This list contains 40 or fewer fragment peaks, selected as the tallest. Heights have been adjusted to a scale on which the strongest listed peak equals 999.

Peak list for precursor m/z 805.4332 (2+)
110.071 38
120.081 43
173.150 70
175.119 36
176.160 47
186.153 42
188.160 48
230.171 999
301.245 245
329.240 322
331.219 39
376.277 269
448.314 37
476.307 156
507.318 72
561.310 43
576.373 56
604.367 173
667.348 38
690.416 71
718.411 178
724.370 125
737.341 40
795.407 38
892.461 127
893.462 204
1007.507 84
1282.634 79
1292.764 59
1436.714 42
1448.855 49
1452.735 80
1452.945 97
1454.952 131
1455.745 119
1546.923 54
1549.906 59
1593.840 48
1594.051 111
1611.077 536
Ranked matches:
  (tmt)-VFQNPAGC(cam)MK(tmt) (high)
Mods: a TMT 6/10/11-plex tag on the N-terminus, carbamidomethylation on C8 and a TMT 6/10/11-plex tag on K10 | Precursor mass error: -0.2 ppm | Intensity explained: 58% | Backbone bonds with an ion: 9 of 9 | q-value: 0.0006 | Protein match: ADP-ribosylation factor-binding protein GGA2 (GGA2, Q9UJY4) | Neutral mass: 1608.852 Da | Order not shown by the fragments: none
Annotated peaks:
- immonium F, 120.081
- intact tag, 230.171
- a1, 301.245
- b1, 329.240
- y1, 376.277
- a2, 448.314
- b2, 476.307
- y2, 507.318
- a3, 576.373
- b3, 604.367
- y3, 667.348
- a4, 690.416
- b4, 718.411
- y4, 724.370
- y5, 795.407
- y6, 892.461

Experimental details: The sample was prepared from Homo sapiens. Conditions of this sample: strain: iPSC line with NKX2-1 GFP and SFTPC tdTomato reporters; material: iPSC-derived alveolar epithelial type 2 cells; genotype: doxycycline-inducible KRAS G12D in AAVS1; extract: whole proteome; tmt mix: doxycycline vs vehicle. The protein sample was treated with trypsin for digestion. Acquisition instrument: Q Exactive HF-X. Fragment m/z values are singly charged equivalents where a charge could be assigned, and as recorded otherwise.